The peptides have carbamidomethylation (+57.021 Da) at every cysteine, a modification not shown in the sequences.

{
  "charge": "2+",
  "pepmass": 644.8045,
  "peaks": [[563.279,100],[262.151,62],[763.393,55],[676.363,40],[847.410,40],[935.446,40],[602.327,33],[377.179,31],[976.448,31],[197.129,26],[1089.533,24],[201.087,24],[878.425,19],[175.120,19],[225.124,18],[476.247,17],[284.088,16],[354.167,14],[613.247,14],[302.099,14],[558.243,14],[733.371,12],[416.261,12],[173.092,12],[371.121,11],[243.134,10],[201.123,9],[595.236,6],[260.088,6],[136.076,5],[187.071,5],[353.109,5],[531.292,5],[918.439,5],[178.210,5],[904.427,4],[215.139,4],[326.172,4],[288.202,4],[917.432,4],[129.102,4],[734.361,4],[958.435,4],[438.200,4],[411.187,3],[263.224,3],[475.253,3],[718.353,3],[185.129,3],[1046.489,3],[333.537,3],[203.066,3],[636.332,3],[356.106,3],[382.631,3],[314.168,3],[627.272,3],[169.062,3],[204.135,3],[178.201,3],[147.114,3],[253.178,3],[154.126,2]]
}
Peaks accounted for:
m/z 175.12: y1
m/z 262.15: y2
m/z 377.18: y3
m/z 476.25: y4
m/z 563.28: y5
m/z 676.36: y6
m/z 763.39: y7
m/z 878.43: y8
m/z 935.45: y9
m/z 225.12: b2
m/z 354.17: b3
m/z 411.19: b4
m/z 613.25: b6
m/z 917.43: y9-H2O
m/z 595.24: b6-H2O
m/z 197.13: a2
m/z 326.17: a3
m/z 169.06: internal EG-H2O
m/z 187.07: internal EG
m/z 201.12: internal SL
m/z 203.07: internal DS
m/z 215.14: internal LE-CO
m/z 243.13: internal LE
m/z 260.09: internal GDS
m/z 284.09: internal EGD-H2O
m/z 302.10: internal EGD
Candidate peptides:
#1 [-17.0265]-QLEGDSLSVDSR (99%)
Formula: C52H85N15O23
Theoretical neutral mass: 1287.5943 Da
Mass error: +0.1 ppm
Matched intensity: 64%
Bonds covered: 10 of 11

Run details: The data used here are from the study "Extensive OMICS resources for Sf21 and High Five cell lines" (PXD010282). The study's record names Spodoptera frugiperda and Trichoplusia ni. The proteins had been digested by trypsin. Processing: isotope clusters collapsed and converted to charge 1; other peaks left as measured.